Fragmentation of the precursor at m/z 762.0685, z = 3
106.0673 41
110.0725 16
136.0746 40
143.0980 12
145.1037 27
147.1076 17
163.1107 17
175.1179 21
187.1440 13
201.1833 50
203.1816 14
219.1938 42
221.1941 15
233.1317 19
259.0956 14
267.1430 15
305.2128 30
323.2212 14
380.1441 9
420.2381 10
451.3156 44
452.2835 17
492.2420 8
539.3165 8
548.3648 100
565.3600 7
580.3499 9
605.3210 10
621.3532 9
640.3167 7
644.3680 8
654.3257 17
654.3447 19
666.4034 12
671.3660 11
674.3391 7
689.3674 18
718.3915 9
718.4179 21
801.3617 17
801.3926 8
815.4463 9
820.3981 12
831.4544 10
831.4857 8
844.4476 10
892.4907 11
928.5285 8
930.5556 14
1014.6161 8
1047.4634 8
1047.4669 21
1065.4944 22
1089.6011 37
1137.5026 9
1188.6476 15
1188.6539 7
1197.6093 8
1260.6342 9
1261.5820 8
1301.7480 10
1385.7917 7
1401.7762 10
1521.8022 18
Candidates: {"(+304.21)-FSDM(+15.99)YTLTIASADPK(+304.21)": "99%"}
Formula: C88[13C]14H162N22[15N]2O32S
Monoisotopic mass: 2283.1918 Da
Error: -3.6 ppm
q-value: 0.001
Protein match: Signal peptidase complex subunit 2 (Ahy_B07g087867, A0A444YD49)
Organism: Arachis hypogaea
Neutral mass: 2283.184 Da
Annotated peaks:
* 451.3156 = y1
* 548.3648 = y2
* 892.4907 = y6
* 452.2835 = b1
* 539.3165 = b2
* 654.3447 = b3
* 801.3617 = b4
* 1065.4944 = b6
* 1089.6011 = y8-NH3
* 1047.4669 = b6-H2O
* 136.0746 = immonium Y
* 305.2128 = intact tag

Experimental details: The material is from Arachis hypogaea. Sample conditions: run type: fraction series; material: shell; extract: high-pH reversed-phase peptide fraction; itraq channels: mixed treatment conditions. Proteolysis was carried out with trypsin. The measurements were made on TripleTOF 5600.